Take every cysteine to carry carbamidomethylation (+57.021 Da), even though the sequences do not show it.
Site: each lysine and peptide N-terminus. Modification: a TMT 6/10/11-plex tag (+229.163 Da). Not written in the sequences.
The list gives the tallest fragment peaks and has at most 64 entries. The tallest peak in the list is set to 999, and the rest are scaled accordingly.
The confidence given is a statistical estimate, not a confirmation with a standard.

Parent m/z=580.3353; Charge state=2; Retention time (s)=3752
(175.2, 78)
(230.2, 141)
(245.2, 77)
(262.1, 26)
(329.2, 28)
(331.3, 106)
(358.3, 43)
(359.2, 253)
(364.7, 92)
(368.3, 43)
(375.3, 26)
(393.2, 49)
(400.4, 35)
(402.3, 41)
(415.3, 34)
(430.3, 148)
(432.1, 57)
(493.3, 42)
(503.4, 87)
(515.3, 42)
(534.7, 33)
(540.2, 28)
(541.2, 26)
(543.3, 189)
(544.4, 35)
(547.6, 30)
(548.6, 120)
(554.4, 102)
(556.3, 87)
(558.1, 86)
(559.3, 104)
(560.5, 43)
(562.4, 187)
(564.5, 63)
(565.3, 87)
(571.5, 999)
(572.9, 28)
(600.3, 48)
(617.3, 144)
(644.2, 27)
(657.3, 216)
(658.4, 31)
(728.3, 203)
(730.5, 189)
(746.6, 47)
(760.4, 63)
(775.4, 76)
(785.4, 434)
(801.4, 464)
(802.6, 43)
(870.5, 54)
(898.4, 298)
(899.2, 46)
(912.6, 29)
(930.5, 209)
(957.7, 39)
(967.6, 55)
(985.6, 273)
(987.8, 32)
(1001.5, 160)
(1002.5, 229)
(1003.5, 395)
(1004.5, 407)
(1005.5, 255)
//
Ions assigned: 175.2: y1, 262.1: y2, 375.3: y3, 432.1: y4, 503.4: y5, 617.3: y6, 730.5: y7, 801.4: y8, 359.2: b1, 430.3: b2, 543.3: b3, 657.3: b4, 728.3: b5, 785.4: b6, 898.4: b7, 985.6: b8, 245.2: y2-NH3, 358.3: y3-NH3, 415.3: y4-NH3, 600.3: y6-NH3, 967.6: b8-H2O, 331.3: a1, 402.3: a2, 515.3: a3, 870.5: a7, 571.5: prec-H2O²⁺, 544.4: b3 isotope, 658.4: b4 isotope, 899.2: b7 isotope
ID: EALNAGLSR
Est. probability: 99%
Elemental formula: C46[13C]4H87N14[15N]O16
Intensity explained: 58%
Bond coverage: 8 of 8
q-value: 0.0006
Protein: Suppressor of Mek1 (PAPYR_10055, A0ABQ8U9P0)
Protein positions: 769-777
Organism: Paratrimastix pyriformis

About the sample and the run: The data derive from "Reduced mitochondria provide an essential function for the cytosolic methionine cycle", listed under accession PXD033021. Sample origin: Paratrimastix pyriformis. Recorded for this sample: material: cells; tmt channels: differential centrifugation subcellular fractions (LOPIT). Cleavage enzyme: trypsin. Instrument: Orbitrap Fusion, CID. Fragment tolerance: 0.5 m/z.